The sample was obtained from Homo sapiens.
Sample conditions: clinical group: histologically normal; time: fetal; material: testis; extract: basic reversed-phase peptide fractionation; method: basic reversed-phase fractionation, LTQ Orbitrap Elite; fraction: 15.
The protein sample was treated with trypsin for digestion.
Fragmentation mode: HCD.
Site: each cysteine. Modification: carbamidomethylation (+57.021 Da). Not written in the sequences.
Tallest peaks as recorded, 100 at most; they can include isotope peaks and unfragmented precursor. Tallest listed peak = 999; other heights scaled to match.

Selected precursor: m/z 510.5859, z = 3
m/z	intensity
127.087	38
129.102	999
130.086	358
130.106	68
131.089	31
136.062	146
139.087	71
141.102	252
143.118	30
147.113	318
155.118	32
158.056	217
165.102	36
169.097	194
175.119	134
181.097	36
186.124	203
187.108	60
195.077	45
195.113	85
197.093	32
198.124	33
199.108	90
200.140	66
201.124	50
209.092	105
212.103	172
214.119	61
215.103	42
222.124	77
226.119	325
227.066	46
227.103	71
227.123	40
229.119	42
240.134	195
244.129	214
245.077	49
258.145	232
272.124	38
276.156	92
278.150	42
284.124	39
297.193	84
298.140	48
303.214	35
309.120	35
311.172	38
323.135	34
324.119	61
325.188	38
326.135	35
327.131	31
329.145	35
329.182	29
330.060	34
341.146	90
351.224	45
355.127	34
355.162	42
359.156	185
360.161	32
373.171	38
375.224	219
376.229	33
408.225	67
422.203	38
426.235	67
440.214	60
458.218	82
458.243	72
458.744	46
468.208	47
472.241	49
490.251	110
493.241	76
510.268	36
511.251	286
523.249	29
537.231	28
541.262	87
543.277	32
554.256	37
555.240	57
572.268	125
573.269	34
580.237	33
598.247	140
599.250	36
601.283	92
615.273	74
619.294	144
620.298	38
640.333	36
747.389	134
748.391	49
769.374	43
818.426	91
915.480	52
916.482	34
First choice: [+43.0058]-NVDKDPAKEDVEK (confident)
Chemical formula: C63H104N18O26
Precursor error: -0.7 ppm
Cleavages seen: 9 of 12
Protein: SWI/SNF-related matrix-associated actin-dependent regulator of chromatin subfamily A member 2 (SMARCA2, P51531)
Protein's organism: Homo sapiens
Measured neutral mass: 1528.736 Da
Fragment matches:
129.102	y1-H2O
130.086	y1-NH3
147.113	y1
258.145	y2-H2O
375.224	y3
158.056	b1
359.156	DKD internal
619.294	y5
598.247	b5-NH3
747.389	y6
490.251	y4
276.156	y2
601.283	y5-H2O
818.426	y7
541.262	PAKED internal
297.193	PAK internal
615.273	b5
458.243	y8^2
130.106	y1-H2O+i
426.235	PAKE internal
915.480	y8
472.241	y4-H2O
748.391	y6+i
458.744	y8^2+i
355.162	KED-H2O internal
284.124	DPA internal
620.298	y5+i
311.172	AKE-H2O internal
373.171	KED internal
599.250	b5-NH3+i
640.333	PAKEDV internal
916.482	y8+i
355.127	b3-NH3
376.229	y3+i
360.161	DKD internal+i
131.089	y1-NH3+i
329.182	AKE internal